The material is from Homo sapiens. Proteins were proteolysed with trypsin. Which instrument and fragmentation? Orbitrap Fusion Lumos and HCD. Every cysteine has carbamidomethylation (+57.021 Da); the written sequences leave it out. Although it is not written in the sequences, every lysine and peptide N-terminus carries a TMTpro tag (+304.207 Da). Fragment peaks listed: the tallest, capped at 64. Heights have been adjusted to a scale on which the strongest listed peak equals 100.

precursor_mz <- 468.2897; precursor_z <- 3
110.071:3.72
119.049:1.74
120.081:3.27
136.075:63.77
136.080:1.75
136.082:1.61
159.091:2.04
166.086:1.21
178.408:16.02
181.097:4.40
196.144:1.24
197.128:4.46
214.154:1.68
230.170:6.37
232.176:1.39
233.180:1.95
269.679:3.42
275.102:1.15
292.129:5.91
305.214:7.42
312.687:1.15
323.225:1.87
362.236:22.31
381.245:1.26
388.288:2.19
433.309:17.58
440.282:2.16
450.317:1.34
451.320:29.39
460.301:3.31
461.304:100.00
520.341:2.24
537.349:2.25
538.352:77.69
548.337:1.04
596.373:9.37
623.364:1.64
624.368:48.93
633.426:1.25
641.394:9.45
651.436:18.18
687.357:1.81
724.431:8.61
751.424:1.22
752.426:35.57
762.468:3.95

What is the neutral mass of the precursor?
Neutral mass: 1401.847 Da; formula: (m/z − 1.00728) × 3.

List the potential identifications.
GVYQISK 0.99

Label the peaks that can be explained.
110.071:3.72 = ?
119.049:1.74 = ?
120.081:3.27 = ?
136.075:63.77 = immonium Y
136.080:1.75 = ?
136.082:1.61 = ?
159.091:2.04 = ?
166.086:1.21 = ?
178.408:16.02 = ?
181.097:4.40 = ?
196.144:1.24 = ?
197.128:4.46 = ?
214.154:1.68 = ?
230.170:6.37 = ?
232.176:1.39 = ?
233.180:1.95 = ?
269.679:3.42 = y2(2+)
275.102:1.15 = ?
292.129:5.91 = internal YQ
305.214:7.42 = intact tag
312.687:1.15 = ?
323.225:1.87 = ?
362.236:22.31 = b1
381.245:1.26 = y4-H2O(2+)
388.288:2.19 = ?
433.309:17.58 = a2
440.282:2.16 = ?
450.317:1.34 = ?
451.320:29.39 = y1
460.301:3.31 = ?
461.304:100.00 = b2
520.341:2.24 = y2-H2O
537.349:2.25 = ?
538.352:77.69 = y2
548.337:1.04 = ?
596.373:9.37 = a3
623.364:1.64 = ?
624.368:48.93 = b3
633.426:1.25 = y3-H2O
641.394:9.45 = ?
651.436:18.18 = y3
687.357:1.81 = ?
724.431:8.61 = a4
751.424:1.22 = ?
752.426:35.57 = b4
762.468:3.95 = y4-NH3

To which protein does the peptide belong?
Echinoderm microtubule-associated protein-like 4 (EML4, Q9HC35), residues 497 to 503.

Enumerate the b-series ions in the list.
b1, b2, b3 and b4.

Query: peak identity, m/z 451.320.
The peak at m/z 451.320 belongs to y1, i.e. the last residue (K), charge 1+.